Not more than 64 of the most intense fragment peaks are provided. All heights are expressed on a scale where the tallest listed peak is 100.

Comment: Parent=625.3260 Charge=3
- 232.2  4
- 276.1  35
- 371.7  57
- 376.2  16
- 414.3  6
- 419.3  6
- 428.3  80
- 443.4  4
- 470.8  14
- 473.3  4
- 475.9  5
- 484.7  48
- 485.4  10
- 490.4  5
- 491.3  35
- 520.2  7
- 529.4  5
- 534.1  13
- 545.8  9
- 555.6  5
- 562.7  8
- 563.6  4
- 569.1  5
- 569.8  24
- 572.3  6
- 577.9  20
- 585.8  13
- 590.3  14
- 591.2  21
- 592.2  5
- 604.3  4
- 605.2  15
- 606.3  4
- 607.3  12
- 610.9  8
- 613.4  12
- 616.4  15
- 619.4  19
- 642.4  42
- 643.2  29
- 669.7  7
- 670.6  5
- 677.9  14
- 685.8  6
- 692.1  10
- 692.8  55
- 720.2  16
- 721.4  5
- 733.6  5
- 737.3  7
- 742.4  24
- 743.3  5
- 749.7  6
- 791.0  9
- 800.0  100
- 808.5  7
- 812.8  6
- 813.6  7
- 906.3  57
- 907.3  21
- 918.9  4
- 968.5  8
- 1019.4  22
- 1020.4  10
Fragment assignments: 276.1 [y2] | 520.2 [y4] | 591.2 [y5] | 720.2 [y6] | 906.3 [y7] | 1019.4 [y8] | 692.8 [y11(2+)] | 490.4 [b2] | 605.2 [b3] | 371.7 [b4(2+)] | 428.3 [b5(2+)] | 968.5 [b6] | 484.7 [b6(2+)] | 577.9 [b7(2+)] | 642.4 [b8(2+)] | 677.9 [b9(2+)] | 800.0 [b11(2+)] | 791.0 [b11-H2O(2+)] | 742.4 [b4 or b10(2+)] | 619.4 [precursor-H2O(3+)] | 592.2 [y5 13C] | 606.3 [b3 13C] | 721.4 [y6 13C] | 907.3 [y7 13C] | 1020.4 [y8 13C]
Peptide call: [TMT6plex]-FLDHLIWEAEDTR [almost certain]
Modifications: a TMT 6/10/11-plex tag on the N-terminus
Molecular formula: C83[13C]4H129N20[15N]O25
Monoisotopic mass: 1872.9573 Da
Mass error: -0.6 ppm
Explained intensity: 66%
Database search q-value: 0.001
Source protein: Laminin subunit beta-2 (LAMB2, P55268)
Residues: 563-575
Termini: one end was not made by the enzyme
Order taken from the database: F1-L2, E10-D11, T12-R13

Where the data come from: Sample origin: Homo sapiens. Proteins were cut into peptides with trypsin. How were the spectra acquired? On Orbitrap Fusion, using CID. Fragment masses are of low resolution, good to about 0.5 m/z.